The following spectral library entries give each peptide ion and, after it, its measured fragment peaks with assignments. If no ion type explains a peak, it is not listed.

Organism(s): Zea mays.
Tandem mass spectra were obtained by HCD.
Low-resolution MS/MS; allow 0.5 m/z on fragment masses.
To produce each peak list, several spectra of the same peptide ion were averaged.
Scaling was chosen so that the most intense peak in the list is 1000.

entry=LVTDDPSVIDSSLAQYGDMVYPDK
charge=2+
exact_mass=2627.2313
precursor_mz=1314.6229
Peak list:
213.17;289[b_2] 262.12;175[y_2] 314.23;128[b_3] 359.26;1000[y_3]
360.21;183[y_3 iso1] 504.35;105[y_4-18] 522.30;738[y_4] 544.39;207[b_5]
621.42;147[y_5] 809.59;178[b_8-18] 827.53;231[b_8] 828.61;102[b_8 iso1]
867.48;66[y_7] 922.51;48[b_9-18] 924.47;285[y_8] 925.52;133[y_8 iso1]
1069.53;64[y_9-18] 1087.55;291[y_9] 1088.57;175[y_9 iso1] 1198.61;152[y_10-17]
1215.62;166[y_10] 1216.64;85[y_10 iso1] 1286.64;302[y_11] 1287.62;172[y_11 iso1]
1399.70;100[y_12] 1486.77;120[y_13] 1487.75;97[y_13 iso1] 1573.82;214[y_14]
1574.83;157[y_14 iso1] 1688.84;268[y_15] 1689.85;213[y_15 iso1] 1801.84;210[y_16]
1802.84;234[y_16 iso1]
Chance of being right: 99%